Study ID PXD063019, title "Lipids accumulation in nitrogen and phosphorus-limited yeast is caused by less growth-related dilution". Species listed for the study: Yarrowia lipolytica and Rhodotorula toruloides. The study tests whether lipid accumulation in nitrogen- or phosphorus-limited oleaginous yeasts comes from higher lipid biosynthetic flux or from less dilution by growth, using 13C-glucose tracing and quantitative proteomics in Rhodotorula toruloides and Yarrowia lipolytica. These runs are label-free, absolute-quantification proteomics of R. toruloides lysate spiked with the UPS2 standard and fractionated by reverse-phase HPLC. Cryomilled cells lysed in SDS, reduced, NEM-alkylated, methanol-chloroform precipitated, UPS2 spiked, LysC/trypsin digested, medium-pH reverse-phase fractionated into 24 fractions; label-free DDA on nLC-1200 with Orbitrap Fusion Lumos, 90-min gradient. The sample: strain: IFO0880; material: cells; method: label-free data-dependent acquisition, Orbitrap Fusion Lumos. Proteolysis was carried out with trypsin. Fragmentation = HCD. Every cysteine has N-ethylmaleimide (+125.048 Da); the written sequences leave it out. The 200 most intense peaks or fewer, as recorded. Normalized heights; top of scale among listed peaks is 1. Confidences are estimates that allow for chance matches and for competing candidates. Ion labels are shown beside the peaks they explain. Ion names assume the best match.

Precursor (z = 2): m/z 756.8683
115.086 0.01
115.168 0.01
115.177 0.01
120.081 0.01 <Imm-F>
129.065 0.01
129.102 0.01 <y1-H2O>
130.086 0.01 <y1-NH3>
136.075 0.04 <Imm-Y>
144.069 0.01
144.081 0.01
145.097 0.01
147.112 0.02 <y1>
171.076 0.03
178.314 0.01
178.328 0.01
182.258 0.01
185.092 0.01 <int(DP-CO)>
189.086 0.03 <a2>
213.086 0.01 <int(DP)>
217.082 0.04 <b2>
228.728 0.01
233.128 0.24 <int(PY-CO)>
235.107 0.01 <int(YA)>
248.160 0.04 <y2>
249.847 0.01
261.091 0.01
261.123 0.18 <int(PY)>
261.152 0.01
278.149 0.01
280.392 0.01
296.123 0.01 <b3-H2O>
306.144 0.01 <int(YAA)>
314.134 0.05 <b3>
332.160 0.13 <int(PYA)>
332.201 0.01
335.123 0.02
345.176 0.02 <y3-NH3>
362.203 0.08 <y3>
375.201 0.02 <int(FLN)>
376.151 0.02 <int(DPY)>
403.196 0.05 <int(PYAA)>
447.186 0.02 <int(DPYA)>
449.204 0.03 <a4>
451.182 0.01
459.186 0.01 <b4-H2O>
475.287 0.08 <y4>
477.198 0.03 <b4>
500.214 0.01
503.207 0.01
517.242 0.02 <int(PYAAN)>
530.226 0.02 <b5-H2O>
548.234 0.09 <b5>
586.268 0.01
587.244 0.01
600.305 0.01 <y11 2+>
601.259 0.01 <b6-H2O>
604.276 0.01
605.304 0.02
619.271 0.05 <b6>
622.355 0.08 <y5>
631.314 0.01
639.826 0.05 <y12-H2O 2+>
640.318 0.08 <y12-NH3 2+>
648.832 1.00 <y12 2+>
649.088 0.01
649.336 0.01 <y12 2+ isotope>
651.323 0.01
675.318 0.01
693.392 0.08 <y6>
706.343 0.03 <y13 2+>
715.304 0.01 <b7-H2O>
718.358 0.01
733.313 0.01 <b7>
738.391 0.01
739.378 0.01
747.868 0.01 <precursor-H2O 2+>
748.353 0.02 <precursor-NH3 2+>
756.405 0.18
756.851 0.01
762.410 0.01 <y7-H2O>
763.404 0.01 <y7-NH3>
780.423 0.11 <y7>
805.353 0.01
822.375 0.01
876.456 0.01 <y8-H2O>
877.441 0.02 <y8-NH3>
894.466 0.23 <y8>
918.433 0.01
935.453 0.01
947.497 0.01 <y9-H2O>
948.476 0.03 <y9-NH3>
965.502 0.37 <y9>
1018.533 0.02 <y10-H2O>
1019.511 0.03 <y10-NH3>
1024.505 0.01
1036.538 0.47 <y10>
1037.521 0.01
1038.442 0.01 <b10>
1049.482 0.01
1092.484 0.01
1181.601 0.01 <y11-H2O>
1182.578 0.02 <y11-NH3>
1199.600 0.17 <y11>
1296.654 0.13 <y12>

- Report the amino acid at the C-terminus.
  Lysine (K).

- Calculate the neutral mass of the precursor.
  Neutral mass = 2 × (m/z − 1.00728) = 1511.722 Da.

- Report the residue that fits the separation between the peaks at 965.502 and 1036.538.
  A residue mass of 71.037, that of alanine (A), matches the observed gap of 71.036.

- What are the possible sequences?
  TDPYAANSAFLNTK
Certainty: very strong

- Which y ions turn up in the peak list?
  y1, y2, y3, y4, y5, y6, y7, y8, y9, y10, y11, y12 and y13.

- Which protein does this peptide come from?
  Uncharacterized protein (Rt10032_c01g0582, A0A511K977, Rhodotorula toruloides), residues 95 to 108 (other genes whose proteins hold it: 1).

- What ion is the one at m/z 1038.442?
  m/z 1038.442 represents b10, namely the first 10 residues (TDPYAANSAF), charge 1+.

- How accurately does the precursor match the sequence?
  Theory gives m/z 756.8701; the error is then -2.4 ppm.